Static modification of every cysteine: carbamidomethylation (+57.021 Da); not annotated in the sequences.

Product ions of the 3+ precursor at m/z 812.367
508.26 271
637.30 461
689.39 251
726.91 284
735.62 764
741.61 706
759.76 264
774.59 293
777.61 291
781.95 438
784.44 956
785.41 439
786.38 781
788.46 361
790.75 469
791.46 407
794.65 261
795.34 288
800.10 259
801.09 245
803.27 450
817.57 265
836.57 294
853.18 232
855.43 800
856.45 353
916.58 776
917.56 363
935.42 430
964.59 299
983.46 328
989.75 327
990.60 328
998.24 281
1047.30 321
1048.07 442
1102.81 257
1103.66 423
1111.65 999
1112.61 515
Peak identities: y4 at 508.26 | y5 +E at 637.30 | y6 +F at 784.44 | y7 +A at 855.43 | y8 +Q at 983.46 | y13(2+) at 853.18 | b11(2+) at 726.91 | b12(2+) +Q at 790.75 | b15(2+) +AFE at 964.59 | b13-H2O(2+) at 817.57 | y6 iso1 at 785.41 | y7 iso1 at 856.45
Top candidate: EEDDELREYCLQAFESFVR (90%)
PTMs: only the fixed ones
Calculated mass: 2434.0747 Da
Intensity explained: 30%
Cleavages seen: 6 of 18
Measured neutral mass: 2434.079 Da
Order not fixed by the main ion series: E1-L6, R7-L11, S16-R19

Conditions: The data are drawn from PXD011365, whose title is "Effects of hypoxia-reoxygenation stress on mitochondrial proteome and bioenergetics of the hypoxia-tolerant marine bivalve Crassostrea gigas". The sample is from Magallana gigas. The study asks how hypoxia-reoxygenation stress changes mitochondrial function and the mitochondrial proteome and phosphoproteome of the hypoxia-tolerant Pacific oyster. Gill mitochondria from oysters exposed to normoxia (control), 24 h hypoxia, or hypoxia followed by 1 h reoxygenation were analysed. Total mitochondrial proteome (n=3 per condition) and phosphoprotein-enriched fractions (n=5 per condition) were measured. Digestion of the proteins employed trypsin. MS2 resolution: low (0.5 m/z tolerance).